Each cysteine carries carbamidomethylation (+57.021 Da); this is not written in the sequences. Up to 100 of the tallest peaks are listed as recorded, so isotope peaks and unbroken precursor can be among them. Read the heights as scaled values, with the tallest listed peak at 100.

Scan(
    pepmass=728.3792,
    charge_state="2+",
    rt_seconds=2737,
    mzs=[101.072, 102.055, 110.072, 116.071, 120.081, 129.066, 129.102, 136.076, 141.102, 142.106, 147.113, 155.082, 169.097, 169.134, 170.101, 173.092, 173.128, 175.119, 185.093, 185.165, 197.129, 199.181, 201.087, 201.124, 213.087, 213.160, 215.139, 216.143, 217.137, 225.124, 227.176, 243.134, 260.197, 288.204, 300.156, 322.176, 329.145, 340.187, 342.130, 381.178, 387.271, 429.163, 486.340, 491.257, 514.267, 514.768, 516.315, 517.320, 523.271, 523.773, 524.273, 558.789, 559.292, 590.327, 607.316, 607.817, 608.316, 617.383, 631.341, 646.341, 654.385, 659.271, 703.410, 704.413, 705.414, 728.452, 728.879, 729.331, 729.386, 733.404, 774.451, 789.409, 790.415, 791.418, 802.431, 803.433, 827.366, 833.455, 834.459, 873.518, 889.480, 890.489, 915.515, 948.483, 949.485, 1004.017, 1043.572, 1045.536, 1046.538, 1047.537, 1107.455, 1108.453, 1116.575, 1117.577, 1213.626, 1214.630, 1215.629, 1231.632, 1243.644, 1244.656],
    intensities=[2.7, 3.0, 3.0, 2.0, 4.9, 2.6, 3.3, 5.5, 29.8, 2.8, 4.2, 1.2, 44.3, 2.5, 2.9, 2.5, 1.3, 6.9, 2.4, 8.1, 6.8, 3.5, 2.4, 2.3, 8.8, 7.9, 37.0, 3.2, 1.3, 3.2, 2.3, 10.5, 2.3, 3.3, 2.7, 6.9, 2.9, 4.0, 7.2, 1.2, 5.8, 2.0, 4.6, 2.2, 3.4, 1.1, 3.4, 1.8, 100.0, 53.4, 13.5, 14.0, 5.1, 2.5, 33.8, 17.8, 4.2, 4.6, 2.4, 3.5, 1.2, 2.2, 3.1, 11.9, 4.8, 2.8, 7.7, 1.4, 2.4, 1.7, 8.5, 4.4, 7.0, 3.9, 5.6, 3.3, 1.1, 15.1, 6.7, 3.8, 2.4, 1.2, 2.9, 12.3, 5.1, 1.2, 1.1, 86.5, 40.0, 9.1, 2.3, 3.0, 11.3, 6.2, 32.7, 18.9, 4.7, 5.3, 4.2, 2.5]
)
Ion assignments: 175.119: y_1+ +R, 288.204: y_2+ +I, 387.271: y_3+ +V, 486.340: y_4+ +V, 617.383: y_5+ +M, 704.413: y_6+ +S, 833.455: y_7+ +E, 948.483: y_8+ +D, 1045.536: y_9+ +P, 523.271: y_9++, 1116.575: y_10+ +A, 558.789: y_10++, 1213.626: y_11+ +P, 607.316: y_11++, 243.134: b_2+ +EI, 340.187: b_3+ +P, 514.267: y_9-H2O++, 225.124: b_2-H2O+, 322.176: b_3-H2O+, 102.055: a_1+, 215.139: a_2+, 141.102: internal-PA-CO, 169.097: internal-PA, 185.093: internal-PD-CO, 185.165: internal-VI-CO, 213.087: internal-PD, 213.160: internal-VI, 342.130: internal-PDE, 381.178: internal-PAPD, 429.163: internal-PDES, 659.271: internal-PDESMV, 142.106: internal-PA-CO isotope, 170.101: internal-PA isotope, 216.143: a_2+ isotope, 514.768: y_9-H2O++ isotope, 523.773: y_9++ isotope, 524.273: y_9++ 2nd isotope, 559.292: y_10++ isotope, 607.817: y_11++ isotope, 608.316: y_11++ 2nd isotope, 705.414: y_6+ isotope, 834.459: y_7+ isotope, 949.485: y_8+ isotope, 1046.538: y_9+ isotope, 1047.537: y_9+ 2nd isotope, 1117.577: y_10+ isotope, 1214.630: y_11+ isotope, 1215.629: y_11+ 2nd isotope
Interpretation: EIPAPDESMVVIR, 99%
Chemical formula: C63H106N16O21S
Theoretical neutral mass: 1454.7439 Da
Intensity explained: 82%
From protein: Phosphoribulokinase, plasmid (cfxP, P19924)
Protein positions: 222-234
Taxon: Cupriavidus necator
Precursor neutral mass: 1454.744 Da

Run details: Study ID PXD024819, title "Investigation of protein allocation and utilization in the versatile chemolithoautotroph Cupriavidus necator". Source organism: Cupriavidus necator H16. Sample conditions: strain: H16 (DSM 428); genome: GCA_000009285.2; material: whole cells; setting: chemostat steady state; medium: minimal medium, ammonium limitation (fructose carbon source); dilution rate: 0.25 per hour. Digestion protease: trypsin. Note that the data were acquired on Q Exactive HF with HCD fragmentation.